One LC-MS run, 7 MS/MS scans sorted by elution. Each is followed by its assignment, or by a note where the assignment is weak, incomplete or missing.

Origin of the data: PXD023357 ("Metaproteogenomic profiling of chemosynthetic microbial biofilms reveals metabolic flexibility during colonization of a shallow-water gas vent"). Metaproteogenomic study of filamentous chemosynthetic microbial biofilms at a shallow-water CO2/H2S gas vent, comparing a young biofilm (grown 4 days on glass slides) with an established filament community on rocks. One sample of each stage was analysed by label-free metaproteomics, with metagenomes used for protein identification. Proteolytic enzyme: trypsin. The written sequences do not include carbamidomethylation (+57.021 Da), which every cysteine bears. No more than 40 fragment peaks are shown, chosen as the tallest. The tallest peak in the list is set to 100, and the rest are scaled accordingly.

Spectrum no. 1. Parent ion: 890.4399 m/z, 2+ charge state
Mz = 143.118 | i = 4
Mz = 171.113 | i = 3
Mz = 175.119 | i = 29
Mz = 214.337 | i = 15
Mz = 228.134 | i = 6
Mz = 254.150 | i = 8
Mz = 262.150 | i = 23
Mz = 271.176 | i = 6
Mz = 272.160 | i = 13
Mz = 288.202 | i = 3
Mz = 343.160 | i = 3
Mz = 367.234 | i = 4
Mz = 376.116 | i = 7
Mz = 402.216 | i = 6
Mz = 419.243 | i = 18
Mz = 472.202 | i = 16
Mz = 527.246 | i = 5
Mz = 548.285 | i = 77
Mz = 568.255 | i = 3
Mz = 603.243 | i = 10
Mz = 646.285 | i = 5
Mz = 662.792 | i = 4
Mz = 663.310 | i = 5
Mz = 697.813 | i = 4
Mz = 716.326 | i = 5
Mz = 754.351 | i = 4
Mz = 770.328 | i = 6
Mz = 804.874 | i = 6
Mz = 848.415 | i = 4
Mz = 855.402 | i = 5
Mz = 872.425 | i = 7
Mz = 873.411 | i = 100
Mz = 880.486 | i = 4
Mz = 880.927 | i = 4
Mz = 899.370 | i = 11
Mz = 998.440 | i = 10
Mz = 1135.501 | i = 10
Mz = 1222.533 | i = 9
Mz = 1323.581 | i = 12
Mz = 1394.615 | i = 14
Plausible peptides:
1) GITIATSHVEYESDTR via the M+1 peak (confidence 0.90)
Intensity explained: 33%
Cleavages seen: 10 of 15
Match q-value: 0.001
Ions assigned: 175.119 is y1+; 770.328 is y6+; 899.370 is y7+; 998.440 is y8+; 1135.501 is y9+; 568.255 is y9++; 1222.533 is y10+; 1323.581 is y11+; 1394.615 is y12+; 697.813 is y12++; 754.351 is y13++; 804.874 is y14++; 171.113 is b2+; 272.160 is b3+; 880.486 is b9+; 254.150 is b3-H2O+; 367.234 is b4-H2O+; 143.118 is a2+; 880.927 is precursor-H2O++

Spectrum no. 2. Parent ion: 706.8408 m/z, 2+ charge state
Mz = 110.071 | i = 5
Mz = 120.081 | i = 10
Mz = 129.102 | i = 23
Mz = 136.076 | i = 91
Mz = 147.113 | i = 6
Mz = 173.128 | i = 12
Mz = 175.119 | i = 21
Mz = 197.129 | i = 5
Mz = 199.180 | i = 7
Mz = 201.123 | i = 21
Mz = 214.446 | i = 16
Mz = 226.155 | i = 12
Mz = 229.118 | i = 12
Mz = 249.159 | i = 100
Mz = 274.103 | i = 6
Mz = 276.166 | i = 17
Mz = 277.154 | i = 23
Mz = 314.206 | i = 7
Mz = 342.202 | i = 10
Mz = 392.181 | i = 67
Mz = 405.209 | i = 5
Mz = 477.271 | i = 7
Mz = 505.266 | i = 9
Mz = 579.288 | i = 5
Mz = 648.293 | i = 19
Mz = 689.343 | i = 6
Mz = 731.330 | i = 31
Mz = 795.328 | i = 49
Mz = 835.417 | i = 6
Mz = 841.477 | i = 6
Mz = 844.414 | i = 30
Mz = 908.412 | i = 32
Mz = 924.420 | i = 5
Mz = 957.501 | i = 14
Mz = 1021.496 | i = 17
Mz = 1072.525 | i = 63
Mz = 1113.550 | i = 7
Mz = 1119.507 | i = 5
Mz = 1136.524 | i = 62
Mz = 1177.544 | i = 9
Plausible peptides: no confident match

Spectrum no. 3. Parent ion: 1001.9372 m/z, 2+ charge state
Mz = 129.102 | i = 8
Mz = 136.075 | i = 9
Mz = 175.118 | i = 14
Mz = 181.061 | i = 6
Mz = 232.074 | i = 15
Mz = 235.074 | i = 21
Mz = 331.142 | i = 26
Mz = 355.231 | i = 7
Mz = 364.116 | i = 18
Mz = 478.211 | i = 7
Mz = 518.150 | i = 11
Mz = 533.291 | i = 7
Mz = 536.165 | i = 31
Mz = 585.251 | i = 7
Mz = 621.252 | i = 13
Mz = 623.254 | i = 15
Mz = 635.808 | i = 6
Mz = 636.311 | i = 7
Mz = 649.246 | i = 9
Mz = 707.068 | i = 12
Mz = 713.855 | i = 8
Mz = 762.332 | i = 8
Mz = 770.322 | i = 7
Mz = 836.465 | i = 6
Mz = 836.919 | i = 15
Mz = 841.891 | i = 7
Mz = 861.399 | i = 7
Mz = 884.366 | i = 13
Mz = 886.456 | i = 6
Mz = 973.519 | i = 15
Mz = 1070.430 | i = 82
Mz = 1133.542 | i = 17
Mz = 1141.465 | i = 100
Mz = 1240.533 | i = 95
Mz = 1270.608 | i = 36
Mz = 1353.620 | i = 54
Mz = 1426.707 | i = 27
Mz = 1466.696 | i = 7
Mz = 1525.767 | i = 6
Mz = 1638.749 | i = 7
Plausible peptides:
1) M[Oxidation]SEGDIIVAGENFGCGSSR via the M+1 peak (confidence 0.99)
Intensity explained: 67%
Cleavages seen: 11 of 18
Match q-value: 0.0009
Ions assigned: 175.118 is y1+; 623.254 is y6+; 770.322 is y7+; 884.366 is y8+; 1070.430 is y10+; 1141.465 is y11+; 1240.533 is y12+; 1353.620 is y13+; 1466.696 is y14+; 1638.749 is y16+; 235.074 is b2+; 364.116 is b3+; 536.165 is b5+; 649.246 is b6+; 762.332 is b7+; 861.399 is b8+; 518.150 is b5-H2O+; 585.251 is b6-CH4SO+; 621.252 is a6+

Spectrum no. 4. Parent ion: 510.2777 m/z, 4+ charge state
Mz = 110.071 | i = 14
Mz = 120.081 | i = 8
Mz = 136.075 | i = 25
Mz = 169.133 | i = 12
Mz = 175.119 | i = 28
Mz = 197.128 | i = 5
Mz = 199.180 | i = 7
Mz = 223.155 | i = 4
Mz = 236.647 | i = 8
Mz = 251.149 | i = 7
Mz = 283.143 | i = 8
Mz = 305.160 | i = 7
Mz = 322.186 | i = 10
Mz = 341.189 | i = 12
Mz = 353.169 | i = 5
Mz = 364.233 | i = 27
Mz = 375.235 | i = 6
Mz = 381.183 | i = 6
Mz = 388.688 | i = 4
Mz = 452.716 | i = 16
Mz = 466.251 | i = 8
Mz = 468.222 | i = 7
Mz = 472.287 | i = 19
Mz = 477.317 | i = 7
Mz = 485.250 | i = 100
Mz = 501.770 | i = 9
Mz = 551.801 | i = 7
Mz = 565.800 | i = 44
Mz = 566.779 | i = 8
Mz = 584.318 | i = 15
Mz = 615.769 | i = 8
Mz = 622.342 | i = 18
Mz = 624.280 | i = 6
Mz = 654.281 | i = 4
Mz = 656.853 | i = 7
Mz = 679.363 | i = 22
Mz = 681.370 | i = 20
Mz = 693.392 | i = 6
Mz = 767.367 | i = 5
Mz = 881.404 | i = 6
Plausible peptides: unknown

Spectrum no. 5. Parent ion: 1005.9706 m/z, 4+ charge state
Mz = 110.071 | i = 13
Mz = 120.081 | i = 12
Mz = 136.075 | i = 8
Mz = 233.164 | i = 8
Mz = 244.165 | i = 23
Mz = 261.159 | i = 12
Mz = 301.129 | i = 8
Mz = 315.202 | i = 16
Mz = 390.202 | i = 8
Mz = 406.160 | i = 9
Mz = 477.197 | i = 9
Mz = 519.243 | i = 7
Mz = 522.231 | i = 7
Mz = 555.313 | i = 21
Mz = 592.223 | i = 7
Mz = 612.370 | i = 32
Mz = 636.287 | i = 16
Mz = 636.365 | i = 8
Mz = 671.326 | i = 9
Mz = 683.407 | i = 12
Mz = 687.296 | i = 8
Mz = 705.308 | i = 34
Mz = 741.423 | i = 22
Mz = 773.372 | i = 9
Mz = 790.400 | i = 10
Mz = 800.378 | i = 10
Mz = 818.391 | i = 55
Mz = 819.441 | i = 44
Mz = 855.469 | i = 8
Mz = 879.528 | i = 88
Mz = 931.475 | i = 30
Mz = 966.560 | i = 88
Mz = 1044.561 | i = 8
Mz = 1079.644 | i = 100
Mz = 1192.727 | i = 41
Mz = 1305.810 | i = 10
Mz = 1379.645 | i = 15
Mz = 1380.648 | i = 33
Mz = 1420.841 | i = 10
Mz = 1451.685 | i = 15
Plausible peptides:
1) HYFDEIHTIDILDCNAGDHGYPFATNFNPEINLR via the M+2 peak (confidence 0.60)
Ions assigned: 741.423 is y6+; 855.469 is y7+; 301.129 is b2+; 522.231 is b8++; 636.287 is b10++; 110.071 is H immonium; 120.081 is F immonium; 136.075 is Y immonium

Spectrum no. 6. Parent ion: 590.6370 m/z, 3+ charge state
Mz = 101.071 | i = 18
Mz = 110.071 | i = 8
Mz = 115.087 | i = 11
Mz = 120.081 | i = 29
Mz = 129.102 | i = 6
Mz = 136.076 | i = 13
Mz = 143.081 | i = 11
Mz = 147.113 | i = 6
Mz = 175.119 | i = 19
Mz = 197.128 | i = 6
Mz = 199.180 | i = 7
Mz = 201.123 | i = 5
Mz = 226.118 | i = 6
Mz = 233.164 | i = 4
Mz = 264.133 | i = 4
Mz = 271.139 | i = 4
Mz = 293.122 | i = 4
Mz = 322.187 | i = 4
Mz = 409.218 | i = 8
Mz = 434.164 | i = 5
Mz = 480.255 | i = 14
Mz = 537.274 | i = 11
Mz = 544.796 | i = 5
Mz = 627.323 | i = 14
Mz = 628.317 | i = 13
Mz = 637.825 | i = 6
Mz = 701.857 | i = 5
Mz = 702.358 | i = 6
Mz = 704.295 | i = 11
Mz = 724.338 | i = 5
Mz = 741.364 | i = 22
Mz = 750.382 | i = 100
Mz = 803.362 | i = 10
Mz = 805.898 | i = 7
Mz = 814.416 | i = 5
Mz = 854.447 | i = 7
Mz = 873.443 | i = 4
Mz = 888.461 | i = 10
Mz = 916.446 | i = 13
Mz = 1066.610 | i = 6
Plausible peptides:
1) AAQPQADVLLNFASFR + a sodium ion in place of a proton (+21.982 Da) (site open) (confidence 0.90)
Ions assigned: 175.119 is y1+; 322.187 is y2+; 409.218 is y3+; 480.255 is y4+; 627.323 is y5+; 741.364 is y6+; 854.447 is y7+; 1066.610 is y9+; 637.825 is y11++; 701.857 is y12++; 750.382 is y13++; 814.416 is y14++; 143.081 is b2+; 271.139 is b3+; 704.295 is b7+; 803.362 is b8+; 916.446 is b9+; 724.338 is y6-NH3+; 805.898 is y14-NH3++; 115.087 is a2+; 226.118 is QP internal; 434.164 is PQAD[Cation:Na] internal; 101.071 is Q immonium; 120.081 is F immonium; 702.358 is y12++ isotope

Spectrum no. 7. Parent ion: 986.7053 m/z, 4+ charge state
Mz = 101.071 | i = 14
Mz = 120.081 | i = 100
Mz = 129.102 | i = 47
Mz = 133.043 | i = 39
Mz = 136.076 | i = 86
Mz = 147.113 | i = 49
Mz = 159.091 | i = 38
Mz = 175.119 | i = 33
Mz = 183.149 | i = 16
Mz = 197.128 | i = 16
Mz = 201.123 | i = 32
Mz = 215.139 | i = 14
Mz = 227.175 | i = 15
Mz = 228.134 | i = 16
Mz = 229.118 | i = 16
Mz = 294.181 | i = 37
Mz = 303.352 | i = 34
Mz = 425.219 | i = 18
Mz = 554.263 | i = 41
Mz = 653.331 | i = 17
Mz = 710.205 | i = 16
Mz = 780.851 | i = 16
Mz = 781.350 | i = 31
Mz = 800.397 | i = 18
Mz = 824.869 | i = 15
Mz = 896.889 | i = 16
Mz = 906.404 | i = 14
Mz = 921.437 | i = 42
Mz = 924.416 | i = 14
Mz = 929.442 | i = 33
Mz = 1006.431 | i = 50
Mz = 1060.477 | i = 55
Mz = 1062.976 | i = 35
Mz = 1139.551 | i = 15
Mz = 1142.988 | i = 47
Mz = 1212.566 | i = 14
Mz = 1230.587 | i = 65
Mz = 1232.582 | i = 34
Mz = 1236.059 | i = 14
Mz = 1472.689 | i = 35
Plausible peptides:
1) KLEDFPQHDTDAYSYSGGLCMANQGLLEFVEMFK via the M+3 peak (confidence 0.90)
Intensity explained: 62%
Cleavages seen: 11 of 33
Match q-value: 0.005
Ions assigned: 147.113 is y1+; 294.181 is y2+; 425.219 is y3+; 554.263 is y4+; 653.331 is y5+; 800.397 is y6+; 929.442 is y7+; 780.851 is b13++; 1006.431 is b18++; 1062.976 is b19++; 1142.988 is b20++; 129.102 is y1-H2O+; 896.889 is b15-H2O++; 201.123 is VE-CO internal; 227.175 is LL internal; 228.134 is GGL internal; 229.118 is VE internal; 101.071 is Q immonium; 120.081 is F immonium; 133.043 is C(cam) immonium; 136.076 is Y immonium; 781.350 is b13++ isotope